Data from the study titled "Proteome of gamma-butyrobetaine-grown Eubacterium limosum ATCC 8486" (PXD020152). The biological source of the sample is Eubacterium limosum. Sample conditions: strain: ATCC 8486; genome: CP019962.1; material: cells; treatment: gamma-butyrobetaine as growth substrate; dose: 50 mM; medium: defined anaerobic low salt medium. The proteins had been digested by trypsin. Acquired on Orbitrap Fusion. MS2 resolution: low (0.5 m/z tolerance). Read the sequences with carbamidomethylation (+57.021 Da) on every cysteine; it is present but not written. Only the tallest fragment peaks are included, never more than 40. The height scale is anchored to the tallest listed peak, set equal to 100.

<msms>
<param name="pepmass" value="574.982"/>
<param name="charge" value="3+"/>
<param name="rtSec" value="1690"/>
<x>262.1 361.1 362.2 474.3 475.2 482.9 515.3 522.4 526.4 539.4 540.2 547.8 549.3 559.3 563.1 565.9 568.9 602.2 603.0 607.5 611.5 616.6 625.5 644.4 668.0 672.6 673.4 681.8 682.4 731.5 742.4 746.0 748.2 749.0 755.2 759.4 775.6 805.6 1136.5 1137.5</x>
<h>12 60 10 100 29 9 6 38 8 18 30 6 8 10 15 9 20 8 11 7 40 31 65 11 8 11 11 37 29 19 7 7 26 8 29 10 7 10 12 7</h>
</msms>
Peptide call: ITDKLTYEDGILVSR
Conf.: 99%
Modifications: none
Calculated monoisotopic mass: 1721.9200 Da
Matched intensity: 63%
Bond coverage: 9 of 14
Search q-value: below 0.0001
From protein: G5 domain-containing protein (B2M23_18715, A0AAC9QXJ2)
Position in protein: 199-213
Organism: Eubacterium limosum
Observed mass: 1721.924 Da
Order not fixed by the main ion series: D3-T6, Y7-E8, S14-R15
Annotation: 474.3: y(4), 625.5: b(11)^2, 361.1: y(3), 681.8: b(12)^2, 616.6: b(11)-H2O^2, 540.2: b(9)^2, 755.2: y(13)^2, 475.2: y(4) isotope, 731.5: b(13)^2, 1136.5: b(10), 262.1: y(2), 644.4: y(6), 759.4: y(7), 805.6: y(14)^2, 362.2: y(3) isotope, 482.9: b(8)^2, 526.4: y(9)^2, 1137.5: b(10) isotope, 746.0: y(13)-H2O^2, 742.4: y(7)-NH3